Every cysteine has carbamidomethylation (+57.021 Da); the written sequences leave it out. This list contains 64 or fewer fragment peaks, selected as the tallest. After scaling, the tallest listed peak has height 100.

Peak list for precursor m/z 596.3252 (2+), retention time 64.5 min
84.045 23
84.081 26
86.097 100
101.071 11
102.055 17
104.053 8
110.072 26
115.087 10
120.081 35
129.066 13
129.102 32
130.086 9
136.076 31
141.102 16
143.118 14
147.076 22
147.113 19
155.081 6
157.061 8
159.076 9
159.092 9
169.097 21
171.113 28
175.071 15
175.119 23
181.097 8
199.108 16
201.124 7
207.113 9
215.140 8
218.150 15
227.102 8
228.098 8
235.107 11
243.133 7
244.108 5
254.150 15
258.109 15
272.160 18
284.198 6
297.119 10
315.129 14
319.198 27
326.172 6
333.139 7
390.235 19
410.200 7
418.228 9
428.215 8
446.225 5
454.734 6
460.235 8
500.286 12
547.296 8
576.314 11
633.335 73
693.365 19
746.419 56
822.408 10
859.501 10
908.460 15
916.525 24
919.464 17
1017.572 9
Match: SSTGLLGWATAK
Match confidence: 0.99
Modifications: none
Formula: C53H86N14O17
Mass error: +5.3 ppm
Cleavages seen: 10 of 11
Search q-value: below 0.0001
Source protein: Uncharacterized protein (MXAN_0027, Q1DGB3)
Protein positions: 273-284
Taxon: Myxococcus xanthus
Observed mass: 1190.636 Da
Residues the ladder does not order: none
Peaks accounted for: 147.113 -> y1 +K, 218.150 -> y2 +A, 319.198 -> y3 +T, 390.235 -> y4 +A, 576.314 -> y5 +W, 633.335 -> y6 +G, 746.419 -> y7 +L, 859.501 -> y8 +L, 916.525 -> y9 +G, 1017.572 -> y10 +T, 175.071 -> b2 +SS, 333.139 -> b4 +TG, 446.225 -> b5 +L, 129.102 -> y1-H2O, 130.086 -> y1-NH3, 201.124 -> y2-NH3, 500.286 -> y10-H2O(2+), 157.061 -> b2-H2O, 258.109 -> b3-H2O, 315.129 -> b4-H2O, 428.215 -> b5-H2O, 147.076 -> a2, 418.228 -> a5, 143.118 -> internal GL-CO, 159.076 -> internal TG, 171.113 -> internal GL, 244.108 -> internal GW, 254.150 -> internal TGL-H2O, 272.160 -> internal TGL, 284.198 -> internal GLL, 84.081 -> immonium K-NH3, 86.097 -> immonium L/I, 159.092 -> immonium W

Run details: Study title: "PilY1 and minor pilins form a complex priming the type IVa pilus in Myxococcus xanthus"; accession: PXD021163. The sample comes from Myxococcus xanthus DK 1622. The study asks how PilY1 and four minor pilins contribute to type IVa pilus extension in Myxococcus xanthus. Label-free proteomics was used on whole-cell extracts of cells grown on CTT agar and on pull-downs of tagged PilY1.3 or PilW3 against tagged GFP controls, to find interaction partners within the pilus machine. Experimental condition: strain: DK1622 derivative. The peptides come from proteins digested with trypsin. Measurements were performed with Q Exactive as the instrument.